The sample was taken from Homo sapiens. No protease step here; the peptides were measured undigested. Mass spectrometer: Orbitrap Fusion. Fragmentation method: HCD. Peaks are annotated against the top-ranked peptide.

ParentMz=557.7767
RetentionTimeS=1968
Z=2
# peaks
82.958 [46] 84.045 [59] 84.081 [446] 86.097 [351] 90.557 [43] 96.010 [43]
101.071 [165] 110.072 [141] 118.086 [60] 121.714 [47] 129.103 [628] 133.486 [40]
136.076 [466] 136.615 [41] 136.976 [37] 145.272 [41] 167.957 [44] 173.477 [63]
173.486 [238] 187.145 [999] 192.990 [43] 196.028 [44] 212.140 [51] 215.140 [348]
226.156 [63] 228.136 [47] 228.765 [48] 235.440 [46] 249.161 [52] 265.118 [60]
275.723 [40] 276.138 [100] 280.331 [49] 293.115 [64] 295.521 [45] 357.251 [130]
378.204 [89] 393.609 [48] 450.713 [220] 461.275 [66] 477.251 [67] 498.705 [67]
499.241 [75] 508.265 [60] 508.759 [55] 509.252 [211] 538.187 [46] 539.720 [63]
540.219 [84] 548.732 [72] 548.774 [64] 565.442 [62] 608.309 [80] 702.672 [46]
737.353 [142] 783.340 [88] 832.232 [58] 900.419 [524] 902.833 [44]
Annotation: 84.045 = immonium E-18, 84.081 = immonium K-17, 86.097 = immonium L/I, 101.071 = immonium Q, 118.086 = y1, 136.076 = immonium Y, 187.145 = a2, 215.140 = b2, 228.136 = y2-18, 265.118 = internal-YE-28, 276.138 = internal-M[Oxidation]K, 293.115 = internal-YE, 378.204 = b3, 450.713 = y7^2, 461.275 = y4, 499.241 = b8^2, 548.774 = precursor-18^2, 608.309 = y5, 737.353 = y6, 900.419 = y7
Call: TLYEM[Oxidation]KSQV
ID confidence: firm, 99%
Mods: oxidation on M5 | Calculated mass: 1113.5376 Da | Intensity explained: 59% | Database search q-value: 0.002 | Organism: Homo sapiens | Precursor neutral mass: 1113.539 Da | Stretches of unproven order: T1-L2, K6-Q8